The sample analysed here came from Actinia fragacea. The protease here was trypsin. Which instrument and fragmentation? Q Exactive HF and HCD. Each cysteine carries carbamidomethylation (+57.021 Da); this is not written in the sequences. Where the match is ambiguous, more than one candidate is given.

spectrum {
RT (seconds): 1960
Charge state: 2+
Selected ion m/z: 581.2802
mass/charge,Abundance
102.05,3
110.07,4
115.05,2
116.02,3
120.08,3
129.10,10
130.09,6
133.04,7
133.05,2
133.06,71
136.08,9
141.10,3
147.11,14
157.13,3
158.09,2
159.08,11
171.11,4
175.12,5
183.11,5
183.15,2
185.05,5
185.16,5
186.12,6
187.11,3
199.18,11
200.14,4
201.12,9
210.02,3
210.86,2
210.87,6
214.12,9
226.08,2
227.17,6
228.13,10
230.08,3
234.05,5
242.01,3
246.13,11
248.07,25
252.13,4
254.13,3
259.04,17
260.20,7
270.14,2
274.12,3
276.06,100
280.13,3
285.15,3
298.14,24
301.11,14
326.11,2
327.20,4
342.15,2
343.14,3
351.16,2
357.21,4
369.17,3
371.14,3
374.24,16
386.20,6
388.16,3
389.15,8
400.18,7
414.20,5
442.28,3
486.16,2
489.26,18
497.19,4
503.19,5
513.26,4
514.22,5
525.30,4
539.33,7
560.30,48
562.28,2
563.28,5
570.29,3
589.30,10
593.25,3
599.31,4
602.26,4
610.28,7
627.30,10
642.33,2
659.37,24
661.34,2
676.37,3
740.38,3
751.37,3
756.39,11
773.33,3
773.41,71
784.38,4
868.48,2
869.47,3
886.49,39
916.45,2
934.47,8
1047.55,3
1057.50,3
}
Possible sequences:
#1 DCINVADNIK: near certain
Mods: only the fixed ones; Formula: C47H80N14O18S; Monoisotopic mass: 1160.5496 Da; Precursor mass error: -3.2 ppm; Explained intensity: 58%; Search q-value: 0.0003; Source protein: Neurogenic locus notch homolog protein 1-like isoform X1 (LOC116305499, A0A6P8IW82); Residues: 1809-1818; Order not shown by the fragments: D1-C2
Interpreted peaks: y1-H2O+ 129.10, y1-NH3+ 130.09, immonium C(cam) 133.04, y1+ 147.11, int VA 171.11, int NV-CO 186.12, int IN-CO 200.14, int NV 214.12, int IN 228.13, int DN 230.08, int CI-CO 246.13, a2+ 248.07, y2+ 260.20, int CI 274.12, b2+ 276.06, int NVA 285.15, int ADN 301.11, int INV 327.20, y3-NH3+ 357.21, b3-H2O+ 371.14, y3+ 374.24, int CIN 388.16, b3+ 389.15, int NVAD 400.18, int ADNI 414.20, b4-NH3+ 486.16, y4+ 489.26, b4+ 503.19, y5+ 560.30, b5+ 602.26, y6+ 659.37, y7-NH3+ 756.39, y7+ 773.41, y8-H2O+ 868.48, y8-NH3+ 869.47, y8+ 886.49